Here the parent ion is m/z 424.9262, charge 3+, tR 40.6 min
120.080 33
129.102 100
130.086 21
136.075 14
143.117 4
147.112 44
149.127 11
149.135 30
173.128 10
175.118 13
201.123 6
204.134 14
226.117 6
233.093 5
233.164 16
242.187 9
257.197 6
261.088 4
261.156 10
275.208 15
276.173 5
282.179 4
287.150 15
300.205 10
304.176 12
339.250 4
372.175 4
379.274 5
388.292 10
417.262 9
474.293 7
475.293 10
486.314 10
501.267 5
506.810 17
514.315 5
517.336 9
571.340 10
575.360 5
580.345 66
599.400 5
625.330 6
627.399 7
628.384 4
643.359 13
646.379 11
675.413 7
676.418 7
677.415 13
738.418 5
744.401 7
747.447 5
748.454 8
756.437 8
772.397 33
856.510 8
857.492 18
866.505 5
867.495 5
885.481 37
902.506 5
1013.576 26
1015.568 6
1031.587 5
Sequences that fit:
* LFRPIEELKK: 99%
Mods: none | Elemental formula: C60H101N15O15 | Explained intensity: 59% | Precursor neutral mass: 1271.757 Da | Order not shown by the fragments: none
Explained peaks: {"y1-18": 129.102, "y9^2": 580.345, "y1": 147.112, "b7": 885.481, "imm F": 120.080, "y1-17": 130.086, "a7": 857.492, "y8^2": 506.810, "a2": 233.164, "y2": 275.208, "FR internal": 304.176, "y5": 646.379, "y9-18^2": 571.340, "b2": 261.156, "y3": 388.292, "y4": 517.336, "LK internal": 242.187, "b3": 417.262, "y7": 856.510, "b6": 756.437, "b5": 627.399, "y2-18": 257.197, "b6-18": 738.418, "b4": 514.315, "a5": 599.400, "IEE internal": 372.175}

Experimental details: Sample: Homo sapiens. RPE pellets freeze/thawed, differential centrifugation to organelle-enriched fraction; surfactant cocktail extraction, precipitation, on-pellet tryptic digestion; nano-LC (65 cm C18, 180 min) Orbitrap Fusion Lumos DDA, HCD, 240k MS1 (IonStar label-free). Sample conditions: material: retinal pigment epithelium, organelle-enriched fraction; clinical group: no AMD (Minnesota Grading System stage 1). Proteins were proteolysed with trypsin. Instrument used: Orbitrap Fusion Lumos.